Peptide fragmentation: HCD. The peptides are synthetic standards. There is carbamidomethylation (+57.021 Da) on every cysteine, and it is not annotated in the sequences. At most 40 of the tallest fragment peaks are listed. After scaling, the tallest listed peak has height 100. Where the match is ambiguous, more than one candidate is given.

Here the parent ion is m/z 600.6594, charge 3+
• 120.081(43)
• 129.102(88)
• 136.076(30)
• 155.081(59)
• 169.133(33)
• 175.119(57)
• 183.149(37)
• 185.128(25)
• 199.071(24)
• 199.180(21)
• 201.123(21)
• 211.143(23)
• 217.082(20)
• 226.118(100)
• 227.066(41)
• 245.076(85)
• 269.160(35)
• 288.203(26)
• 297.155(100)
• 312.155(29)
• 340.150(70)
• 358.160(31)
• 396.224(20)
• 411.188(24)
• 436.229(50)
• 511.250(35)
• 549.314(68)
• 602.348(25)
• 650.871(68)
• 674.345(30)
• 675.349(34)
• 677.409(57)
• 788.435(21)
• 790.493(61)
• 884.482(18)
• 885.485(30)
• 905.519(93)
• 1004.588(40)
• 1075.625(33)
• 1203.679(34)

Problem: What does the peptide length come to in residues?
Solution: Residue count: 18.

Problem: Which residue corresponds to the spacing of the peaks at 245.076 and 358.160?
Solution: Peak-to-peak difference 113.084; matches leucine or isoleucine (L/I), residue mass 113.084.

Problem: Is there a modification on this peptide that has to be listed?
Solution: No.

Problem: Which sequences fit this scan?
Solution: EDLAAPGAAVDIKLGFGR - high, 99%

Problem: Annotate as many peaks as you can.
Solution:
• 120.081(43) [imm(F)]
• 129.102(88) [?]
• 136.076(30) [?]
• 155.081(59) [PG internal]
• 169.133(33) [?]
• 175.119(57) [y1]
• 183.149(37) [?]
• 185.128(25) [LA internal]
• 199.071(24) [?]
• 199.180(21) [?]
• 201.123(21) [?]
• 211.143(23) [?]
• 217.082(20) [a2]
• 226.118(100) [APG internal]
• 227.066(41) [b2-H2O]
• 245.076(85) [b2]
• 269.160(35) [?]
• 288.203(26) [?]
• 297.155(100) [AAPG internal]
• 312.155(29) [?]
• 340.150(70) [b3-H2O]
• 358.160(31) [b3]
• 396.224(20) [PGAAV internal]
• 411.188(24) [b4-H2O]
• 436.229(50) [y4]
• 511.250(35) [PGAAVD internal]
• 549.314(68) [y5]
• 602.348(25) [y12^2]
• 650.871(68) [y13^2]
• 674.345(30) [?]
• 675.349(34) [?]
• 677.409(57) [y6]
• 788.435(21) [?]
• 790.493(61) [y7]
• 884.482(18) [?]
• 885.485(30) [?]
• 905.519(93) [y8]
• 1004.588(40) [y9]
• 1075.625(33) [y10]
• 1203.679(34) [y12]

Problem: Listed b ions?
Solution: b2 and b3.